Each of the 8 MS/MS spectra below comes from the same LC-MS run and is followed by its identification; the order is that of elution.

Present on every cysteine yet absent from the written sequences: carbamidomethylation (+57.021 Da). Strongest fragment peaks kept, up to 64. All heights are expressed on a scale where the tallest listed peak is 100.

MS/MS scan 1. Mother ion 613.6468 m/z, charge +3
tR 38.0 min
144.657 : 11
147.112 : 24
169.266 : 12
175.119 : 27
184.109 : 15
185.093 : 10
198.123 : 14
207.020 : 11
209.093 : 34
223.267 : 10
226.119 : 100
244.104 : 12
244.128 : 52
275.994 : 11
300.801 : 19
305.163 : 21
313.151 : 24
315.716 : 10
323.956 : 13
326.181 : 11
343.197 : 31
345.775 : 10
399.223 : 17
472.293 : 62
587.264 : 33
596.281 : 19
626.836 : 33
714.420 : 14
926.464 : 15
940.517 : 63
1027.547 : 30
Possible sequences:
1. DKVEDPQSPENKPLRS [good]
Identified fragments:
144.657 : 11 = ?
147.112 : 24 = ?
169.266 : 12 = ?
175.119 : 27 = ?
184.109 : 15 = ?
185.093 : 10 = int(SP)
198.123 : 14 = ?
207.020 : 11 = ?
209.093 : 34 = ?
223.267 : 10 = ?
226.119 : 100 = b2-H2O
244.104 : 12 = ?
244.128 : 52 = b2
275.994 : 11 = ?
300.801 : 19 = ?
305.163 : 21 = ?
313.151 : 24 = int(PQS)
315.716 : 10 = ?
323.956 : 13 = ?
326.181 : 11 = ?
343.197 : 31 = b3
345.775 : 10 = ?
399.223 : 17 = ?
472.293 : 62 = y4
587.264 : 33 = b5
596.281 : 19 = ?
626.836 : 33 = y11^2+
714.420 : 14 = y6
926.464 : 15 = ?
940.517 : 63 = y8
1027.547 : 30 = y9

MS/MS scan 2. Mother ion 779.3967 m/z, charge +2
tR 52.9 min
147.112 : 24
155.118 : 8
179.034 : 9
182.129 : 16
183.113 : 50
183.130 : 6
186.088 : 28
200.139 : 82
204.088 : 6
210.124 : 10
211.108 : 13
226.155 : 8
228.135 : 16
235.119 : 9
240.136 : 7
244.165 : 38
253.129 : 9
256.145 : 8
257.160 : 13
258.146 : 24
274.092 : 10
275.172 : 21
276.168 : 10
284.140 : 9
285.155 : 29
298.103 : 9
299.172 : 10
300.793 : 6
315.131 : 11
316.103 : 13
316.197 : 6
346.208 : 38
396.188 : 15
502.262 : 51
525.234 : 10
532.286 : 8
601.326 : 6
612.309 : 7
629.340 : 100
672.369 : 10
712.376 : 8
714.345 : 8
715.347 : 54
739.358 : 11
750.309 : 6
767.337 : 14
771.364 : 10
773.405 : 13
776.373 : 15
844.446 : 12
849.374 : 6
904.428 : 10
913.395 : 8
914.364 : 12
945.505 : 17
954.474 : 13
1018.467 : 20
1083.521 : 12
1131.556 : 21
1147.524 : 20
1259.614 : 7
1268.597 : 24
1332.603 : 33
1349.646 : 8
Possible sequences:
1. LGQQGETATAVPETR [good]
Identified fragments:
147.112 : 24 = ?
155.118 : 8 = ?
179.034 : 9 = ?
182.129 : 16 = ?
183.113 : 50 = ?
183.130 : 6 = ?
186.088 : 28 = ?
200.139 : 82 = ?
204.088 : 6 = ?
210.124 : 10 = ?
211.108 : 13 = ?
226.155 : 8 = ?
228.135 : 16 = ?
235.119 : 9 = ?
240.136 : 7 = ?
244.165 : 38 = ?
253.129 : 9 = ?
256.145 : 8 = ?
257.160 : 13 = ?
258.146 : 24 = ?
274.092 : 10 = ?
275.172 : 21 = ?
276.168 : 10 = y2
284.140 : 9 = ?
285.155 : 29 = ?
298.103 : 9 = ?
299.172 : 10 = b3
300.793 : 6 = ?
315.131 : 11 = ?
316.103 : 13 = ?
316.197 : 6 = ?
346.208 : 38 = ?
396.188 : 15 = ?
502.262 : 51 = y4
525.234 : 10 = ?
532.286 : 8 = ?
601.326 : 6 = y5
612.309 : 7 = ?
629.340 : 100 = ?
672.369 : 10 = y6
712.376 : 8 = ?
714.345 : 8 = b7
715.347 : 54 = ?
739.358 : 11 = ?
750.309 : 6 = ?
767.337 : 14 = ?
771.364 : 10 = ?
773.405 : 13 = y7
776.373 : 15 = ?
844.446 : 12 = y8
849.374 : 6 = ?
904.428 : 10 = ?
913.395 : 8 = ?
914.364 : 12 = ?
945.505 : 17 = y9
954.474 : 13 = ?
1018.467 : 20 = ?
1083.521 : 12 = ?
1131.556 : 21 = y11
1147.524 : 20 = ?
1259.614 : 7 = y12
1268.597 : 24 = ?
1332.603 : 33 = ?
1349.646 : 8 = ?
Likely also present: QVGQENQM(ox)PWAQK [z=2] - y1 at 147.11, b2 at 228.14, y2 at 275.17, b3 at 285.16, y3 at 346.21, y4 at 532.29, y5 at 629.34, y6 at 776.37, y9 at 1147.52, y11 at 1332.60

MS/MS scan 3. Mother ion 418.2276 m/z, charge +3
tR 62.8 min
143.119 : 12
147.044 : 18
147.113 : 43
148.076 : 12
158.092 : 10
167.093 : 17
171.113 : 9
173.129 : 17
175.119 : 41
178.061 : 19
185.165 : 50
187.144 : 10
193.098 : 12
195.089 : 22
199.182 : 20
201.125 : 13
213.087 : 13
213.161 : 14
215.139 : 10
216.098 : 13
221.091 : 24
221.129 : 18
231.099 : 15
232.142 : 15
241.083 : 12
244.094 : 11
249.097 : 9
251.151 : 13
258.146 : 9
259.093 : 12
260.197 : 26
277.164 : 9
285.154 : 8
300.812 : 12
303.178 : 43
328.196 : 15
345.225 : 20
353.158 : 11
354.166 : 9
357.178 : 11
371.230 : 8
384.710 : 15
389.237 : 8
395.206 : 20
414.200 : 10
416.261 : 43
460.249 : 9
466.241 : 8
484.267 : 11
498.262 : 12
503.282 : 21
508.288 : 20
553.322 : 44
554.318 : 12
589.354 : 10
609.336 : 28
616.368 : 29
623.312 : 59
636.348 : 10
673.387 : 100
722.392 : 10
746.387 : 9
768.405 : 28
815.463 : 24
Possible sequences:
1. EELLSQHLAGR [firm]
Identified fragments:
143.119 : 12 = ?
147.044 : 18 = ?
147.113 : 43 = ?
148.076 : 12 = ?
158.092 : 10 = y1-NH3
167.093 : 17 = ?
171.113 : 9 = ?
173.129 : 17 = ?
175.119 : 41 = y1
178.061 : 19 = ?
185.165 : 50 = ?
187.144 : 10 = ?
193.098 : 12 = ?
195.089 : 22 = ?
199.182 : 20 = ?
201.125 : 13 = ?
213.087 : 13 = ?
213.161 : 14 = ?
215.139 : 10 = ?
216.098 : 13 = ?
221.091 : 24 = ?
221.129 : 18 = ?
231.099 : 15 = a2
232.142 : 15 = y2
241.083 : 12 = b2-H2O
244.094 : 11 = ?
249.097 : 9 = ?
251.151 : 13 = ?
258.146 : 9 = ?
259.093 : 12 = b2
260.197 : 26 = ?
277.164 : 9 = y5^2+
285.154 : 8 = ?
300.812 : 12 = ?
303.178 : 43 = y3
328.196 : 15 = ?
345.225 : 20 = ?
353.158 : 11 = int(SQH)
354.166 : 9 = b3-H2O
357.178 : 11 = ?
371.230 : 8 = ?
384.710 : 15 = y7^2+
389.237 : 8 = ?
395.206 : 20 = ?
414.200 : 10 = ?
416.261 : 43 = y4
460.249 : 9 = ?
466.241 : 8 = int(LSQH)
484.267 : 11 = ?
498.262 : 12 = ?
503.282 : 21 = ?
508.288 : 20 = ?
553.322 : 44 = y5
554.318 : 12 = ?
589.354 : 10 = ?
609.336 : 28 = ?
616.368 : 29 = ?
623.312 : 59 = ?
636.348 : 10 = ?
673.387 : 100 = ?
722.392 : 10 = ?
746.387 : 9 = ?
768.405 : 28 = y7
815.463 : 24 = ?

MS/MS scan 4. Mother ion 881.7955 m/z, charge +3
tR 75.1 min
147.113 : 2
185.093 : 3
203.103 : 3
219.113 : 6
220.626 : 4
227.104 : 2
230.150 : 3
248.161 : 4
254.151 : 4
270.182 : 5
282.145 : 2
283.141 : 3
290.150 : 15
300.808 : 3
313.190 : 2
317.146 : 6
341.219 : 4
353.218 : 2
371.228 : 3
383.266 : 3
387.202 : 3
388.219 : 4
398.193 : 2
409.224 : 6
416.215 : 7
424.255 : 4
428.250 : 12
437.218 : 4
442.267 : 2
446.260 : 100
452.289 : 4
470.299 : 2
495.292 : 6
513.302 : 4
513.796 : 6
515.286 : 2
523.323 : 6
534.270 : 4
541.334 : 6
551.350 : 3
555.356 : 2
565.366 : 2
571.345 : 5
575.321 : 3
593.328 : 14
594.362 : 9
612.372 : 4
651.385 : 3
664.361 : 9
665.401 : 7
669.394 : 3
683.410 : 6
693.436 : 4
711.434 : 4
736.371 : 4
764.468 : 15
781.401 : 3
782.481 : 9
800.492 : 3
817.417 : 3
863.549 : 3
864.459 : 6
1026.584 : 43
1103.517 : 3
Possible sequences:
1. TTNVVEESKDAGATTIPETKPEVVK [good]
Identified fragments:
147.113 : 2 = y1
185.093 : 3 = b2-H2O
203.103 : 3 = b2
219.113 : 6 = ?
220.626 : 4 = ?
227.104 : 2 = ?
230.150 : 3 = ?
248.161 : 4 = ?
254.151 : 4 = ?
270.182 : 5 = ?
282.145 : 2 = ?
283.141 : 3 = ?
290.150 : 15 = ?
300.808 : 3 = ?
313.190 : 2 = int(NVV)
317.146 : 6 = b3
341.219 : 4 = y6-H2O^2+
353.218 : 2 = ?
371.228 : 3 = ?
383.266 : 3 = ?
387.202 : 3 = ?
388.219 : 4 = a4
398.193 : 2 = ?
409.224 : 6 = ?
416.215 : 7 = b4
424.255 : 4 = ?
428.250 : 12 = ?
437.218 : 4 = ?
442.267 : 2 = ?
446.260 : 100 = ?
452.289 : 4 = ?
470.299 : 2 = ?
495.292 : 6 = ?
513.302 : 4 = ?
513.796 : 6 = y9^2+
515.286 : 2 = b5
523.323 : 6 = ?
534.270 : 4 = ?
541.334 : 6 = ?
551.350 : 3 = ?
555.356 : 2 = ?
565.366 : 2 = ?
571.345 : 5 = y5
575.321 : 3 = ?
593.328 : 14 = ?
594.362 : 9 = ?
612.372 : 4 = ?
651.385 : 3 = ?
664.361 : 9 = ?
665.401 : 7 = ?
669.394 : 3 = ?
683.410 : 6 = ?
693.436 : 4 = ?
711.434 : 4 = ?
736.371 : 4 = ?
764.468 : 15 = ?
781.401 : 3 = ?
782.481 : 9 = y7-H2O
800.492 : 3 = y7
817.417 : 3 = ?
863.549 : 3 = ?
864.459 : 6 = ?
1026.584 : 43 = y9
1103.517 : 3 = b10

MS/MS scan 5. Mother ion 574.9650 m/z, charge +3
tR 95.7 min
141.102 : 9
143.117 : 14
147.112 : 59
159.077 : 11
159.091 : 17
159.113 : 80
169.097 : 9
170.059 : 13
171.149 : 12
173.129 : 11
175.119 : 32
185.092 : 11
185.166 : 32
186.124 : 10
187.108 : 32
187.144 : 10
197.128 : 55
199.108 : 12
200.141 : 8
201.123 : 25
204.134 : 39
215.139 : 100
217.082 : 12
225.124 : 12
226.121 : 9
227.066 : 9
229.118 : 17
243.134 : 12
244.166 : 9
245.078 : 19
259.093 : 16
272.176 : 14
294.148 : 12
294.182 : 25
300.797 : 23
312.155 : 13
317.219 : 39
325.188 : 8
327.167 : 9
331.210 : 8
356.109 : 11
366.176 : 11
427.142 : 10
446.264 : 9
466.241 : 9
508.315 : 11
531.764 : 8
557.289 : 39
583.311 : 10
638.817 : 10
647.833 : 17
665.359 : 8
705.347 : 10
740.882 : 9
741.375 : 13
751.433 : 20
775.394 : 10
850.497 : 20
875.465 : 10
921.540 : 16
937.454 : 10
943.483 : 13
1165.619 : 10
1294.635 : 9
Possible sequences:
1. EISVEDEAVDKTIFK [firm]
Identified fragments:
141.102 : 9 = ?
143.117 : 14 = ?
147.112 : 59 = y1
159.077 : 11 = ?
159.091 : 17 = ?
159.113 : 80 = ?
169.097 : 9 = ?
170.059 : 13 = ?
171.149 : 12 = ?
173.129 : 11 = ?
175.119 : 32 = ?
185.092 : 11 = ?
185.166 : 32 = ?
186.124 : 10 = ?
187.108 : 32 = ?
187.144 : 10 = ?
197.128 : 55 = ?
199.108 : 12 = ?
200.141 : 8 = ?
201.123 : 25 = ?
204.134 : 39 = y3^2+
215.139 : 100 = a2
217.082 : 12 = ?
225.124 : 12 = b2-H2O
226.121 : 9 = ?
227.066 : 9 = ?
229.118 : 17 = ?
243.134 : 12 = b2
244.166 : 9 = ?
245.078 : 19 = ?
259.093 : 16 = ?
272.176 : 14 = ?
294.148 : 12 = ?
294.182 : 25 = y2
300.797 : 23 = ?
312.155 : 13 = b3-H2O
317.219 : 39 = ?
325.188 : 8 = ?
327.167 : 9 = ?
331.210 : 8 = ?
356.109 : 11 = ?
366.176 : 11 = ?
427.142 : 10 = ?
446.264 : 9 = ?
466.241 : 9 = ?
508.315 : 11 = y4
531.764 : 8 = ?
557.289 : 39 = ?
583.311 : 10 = y10^2+
638.817 : 10 = y11-H2O^2+
647.833 : 17 = y11^2+
665.359 : 8 = ?
705.347 : 10 = ?
740.882 : 9 = y13^2+
741.375 : 13 = ?
751.433 : 20 = y6
775.394 : 10 = ?
850.497 : 20 = y7
875.465 : 10 = ?
921.540 : 16 = y8
937.454 : 10 = ?
943.483 : 13 = ?
1165.619 : 10 = y10
1294.635 : 9 = y11

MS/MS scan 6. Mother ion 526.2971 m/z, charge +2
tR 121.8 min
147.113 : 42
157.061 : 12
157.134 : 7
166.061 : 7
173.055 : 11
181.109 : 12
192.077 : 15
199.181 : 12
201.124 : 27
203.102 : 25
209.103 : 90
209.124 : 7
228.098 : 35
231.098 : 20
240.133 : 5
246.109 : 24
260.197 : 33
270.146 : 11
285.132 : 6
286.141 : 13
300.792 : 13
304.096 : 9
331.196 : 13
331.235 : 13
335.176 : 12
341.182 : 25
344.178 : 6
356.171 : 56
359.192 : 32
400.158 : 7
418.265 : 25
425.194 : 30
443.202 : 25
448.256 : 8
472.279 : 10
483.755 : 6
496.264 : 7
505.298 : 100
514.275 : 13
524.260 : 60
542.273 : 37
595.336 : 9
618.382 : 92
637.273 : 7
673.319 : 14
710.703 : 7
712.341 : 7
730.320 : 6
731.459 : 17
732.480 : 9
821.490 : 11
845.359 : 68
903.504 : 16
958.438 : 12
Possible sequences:
1. TELLFLGMK [good]
Identified fragments:
147.113 : 42 = y1
157.061 : 12 = ?
157.134 : 7 = ?
166.061 : 7 = ?
173.055 : 11 = ?
181.109 : 12 = ?
192.077 : 15 = ?
199.181 : 12 = ?
201.124 : 27 = ?
203.102 : 25 = a2
209.103 : 90 = ?
209.124 : 7 = ?
228.098 : 35 = ?
231.098 : 20 = b2
240.133 : 5 = ?
246.109 : 24 = ?
260.197 : 33 = ?
270.146 : 11 = ?
285.132 : 6 = ?
286.141 : 13 = ?
300.792 : 13 = ?
304.096 : 9 = ?
331.196 : 13 = ?
331.235 : 13 = ?
335.176 : 12 = y3
341.182 : 25 = ?
344.178 : 6 = b3
356.171 : 56 = ?
359.192 : 32 = ?
400.158 : 7 = ?
418.265 : 25 = ?
425.194 : 30 = ?
443.202 : 25 = ?
448.256 : 8 = y4
472.279 : 10 = ?
483.755 : 6 = ?
496.264 : 7 = ?
505.298 : 100 = ?
514.275 : 13 = ?
524.260 : 60 = ?
542.273 : 37 = ?
595.336 : 9 = y5
618.382 : 92 = ?
637.273 : 7 = ?
673.319 : 14 = ?
710.703 : 7 = ?
712.341 : 7 = ?
730.320 : 6 = ?
731.459 : 17 = ?
732.480 : 9 = ?
821.490 : 11 = y7
845.359 : 68 = ?
903.504 : 16 = ?
958.438 : 12 = ?

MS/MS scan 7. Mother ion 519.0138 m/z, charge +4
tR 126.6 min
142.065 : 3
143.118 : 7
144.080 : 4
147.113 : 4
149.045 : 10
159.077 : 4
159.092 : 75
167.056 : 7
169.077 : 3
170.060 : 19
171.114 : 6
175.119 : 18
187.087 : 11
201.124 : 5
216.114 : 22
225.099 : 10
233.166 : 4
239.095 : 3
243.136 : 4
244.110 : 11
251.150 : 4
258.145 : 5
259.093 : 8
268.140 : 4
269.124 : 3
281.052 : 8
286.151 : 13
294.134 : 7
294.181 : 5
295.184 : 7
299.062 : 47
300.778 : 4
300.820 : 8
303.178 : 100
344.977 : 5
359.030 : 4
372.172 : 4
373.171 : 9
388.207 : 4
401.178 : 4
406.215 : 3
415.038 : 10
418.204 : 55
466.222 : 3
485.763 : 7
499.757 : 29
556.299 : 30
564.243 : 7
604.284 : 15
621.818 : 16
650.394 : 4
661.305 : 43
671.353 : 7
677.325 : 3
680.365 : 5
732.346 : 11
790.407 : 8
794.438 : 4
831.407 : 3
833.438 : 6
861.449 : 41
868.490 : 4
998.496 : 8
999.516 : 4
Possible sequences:
1. YREDLLAHLMVAGWDQR [firm]
Identified fragments:
142.065 : 3 = ?
143.118 : 7 = int(VA-CO)
144.080 : 4 = ?
147.113 : 4 = ?
149.045 : 10 = ?
159.077 : 4 = ?
159.092 : 75 = W immonium
167.056 : 7 = ?
169.077 : 3 = ?
170.060 : 19 = ?
171.114 : 6 = int(VA)
175.119 : 18 = y1
187.087 : 11 = ?
201.124 : 5 = ?
216.114 : 22 = int(GW-CO)
225.099 : 10 = ?
233.166 : 4 = ?
239.095 : 3 = ?
243.136 : 4 = ?
244.110 : 11 = int(GW)
251.150 : 4 = int(HL)
258.145 : 5 = ?
259.093 : 8 = ?
268.140 : 4 = ?
269.124 : 3 = ?
281.052 : 8 = ?
286.151 : 13 = y2-NH3
294.134 : 7 = y4-NH3^2+
294.181 : 5 = ?
295.184 : 7 = ?
299.062 : 47 = ?
300.778 : 4 = ?
300.820 : 8 = ?
303.178 : 100 = y2
344.977 : 5 = ?
359.030 : 4 = ?
372.172 : 4 = ?
373.171 : 9 = ?
388.207 : 4 = ?
401.178 : 4 = y3-NH3
406.215 : 3 = ?
415.038 : 10 = ?
418.204 : 55 = y3
466.222 : 3 = ?
485.763 : 7 = ?
499.757 : 29 = b8^2+
556.299 : 30 = b9^2+
564.243 : 7 = b4
604.284 : 15 = y4
621.818 : 16 = b10^2+
650.394 : 4 = ?
661.305 : 43 = y5
671.353 : 7 = b11^2+
677.325 : 3 = b5
680.365 : 5 = ?
732.346 : 11 = y6
790.407 : 8 = b6
794.438 : 4 = ?
831.407 : 3 = y7
833.438 : 6 = ?
861.449 : 41 = b7
868.490 : 4 = ?
998.496 : 8 = b8
999.516 : 4 = ?

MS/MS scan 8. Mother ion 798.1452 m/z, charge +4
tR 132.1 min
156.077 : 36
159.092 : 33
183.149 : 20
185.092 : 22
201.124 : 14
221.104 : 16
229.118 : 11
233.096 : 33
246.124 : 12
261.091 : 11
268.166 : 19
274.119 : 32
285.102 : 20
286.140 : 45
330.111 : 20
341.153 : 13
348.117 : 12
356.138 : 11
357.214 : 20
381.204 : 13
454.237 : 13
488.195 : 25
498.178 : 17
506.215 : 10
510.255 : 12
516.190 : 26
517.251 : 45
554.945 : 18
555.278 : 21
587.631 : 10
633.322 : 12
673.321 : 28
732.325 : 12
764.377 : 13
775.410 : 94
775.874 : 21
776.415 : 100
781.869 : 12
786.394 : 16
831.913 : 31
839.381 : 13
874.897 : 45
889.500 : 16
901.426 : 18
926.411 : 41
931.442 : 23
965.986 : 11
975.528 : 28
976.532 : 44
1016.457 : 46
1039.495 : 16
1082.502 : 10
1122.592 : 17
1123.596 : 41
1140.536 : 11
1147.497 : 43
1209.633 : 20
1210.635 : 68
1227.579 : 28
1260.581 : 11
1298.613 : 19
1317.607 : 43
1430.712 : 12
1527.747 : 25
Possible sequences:
1. M(ox)HAAYIRPGGVHQDLPLGLMDDIYEFSK [good]
Identified fragments:
156.077 : 36 = ?
159.092 : 33 = ?
183.149 : 20 = ?
185.092 : 22 = ?
201.124 : 14 = ?
221.104 : 16 = b2-CH4SO
229.118 : 11 = ?
233.096 : 33 = ?
246.124 : 12 = ?
261.091 : 11 = ?
268.166 : 19 = int(PLG)
274.119 : 32 = ?
285.102 : 20 = b2
286.140 : 45 = ?
330.111 : 20 = ?
341.153 : 13 = ?
348.117 : 12 = ?
356.138 : 11 = b3
357.214 : 20 = ?
381.204 : 13 = ?
454.237 : 13 = ?
488.195 : 25 = ?
498.178 : 17 = ?
506.215 : 10 = ?
510.255 : 12 = y4
516.190 : 26 = ?
517.251 : 45 = b14^3+
554.945 : 18 = b15^3+
555.278 : 21 = b15^3+ iso1
587.631 : 10 = ?
633.322 : 12 = ?
673.321 : 28 = y5
732.325 : 12 = ?
764.377 : 13 = y13^2+
775.410 : 94 = ?
775.874 : 21 = ?
776.415 : 100 = ?
781.869 : 12 = ?
786.394 : 16 = y6
831.913 : 31 = b15^2+
839.381 : 13 = ?
874.897 : 45 = ?
889.500 : 16 = ?
901.426 : 18 = y7
926.411 : 41 = ?
931.442 : 23 = ?
965.986 : 11 = ?
975.528 : 28 = ?
976.532 : 44 = ?
1016.457 : 46 = y8
1039.495 : 16 = ?
1082.502 : 10 = ?
1122.592 : 17 = ?
1123.596 : 41 = ?
1140.536 : 11 = ?
1147.497 : 43 = y9
1209.633 : 20 = ?
1210.635 : 68 = ?
1227.579 : 28 = ?
1260.581 : 11 = y10
1298.613 : 19 = ?
1317.607 : 43 = y11
1430.712 : 12 = ?
1527.747 : 25 = y13

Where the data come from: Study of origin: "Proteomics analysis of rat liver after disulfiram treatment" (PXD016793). The sample derives from Rattus norvegicus. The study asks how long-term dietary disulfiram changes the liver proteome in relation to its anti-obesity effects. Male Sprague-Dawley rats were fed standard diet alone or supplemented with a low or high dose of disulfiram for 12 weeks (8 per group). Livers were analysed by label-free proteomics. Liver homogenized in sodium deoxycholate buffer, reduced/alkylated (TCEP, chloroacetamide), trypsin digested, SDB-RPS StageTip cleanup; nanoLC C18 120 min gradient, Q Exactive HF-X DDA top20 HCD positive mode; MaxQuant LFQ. Conditions of this sample: strain: Sprague-Dawley; material: liver; treatment: none (standard diet alone); dose: 0 mg/kg body weight; medium: standard diet; time: 12 weeks. Proteolysis: trypsin. Note that fragmentation was by HCD.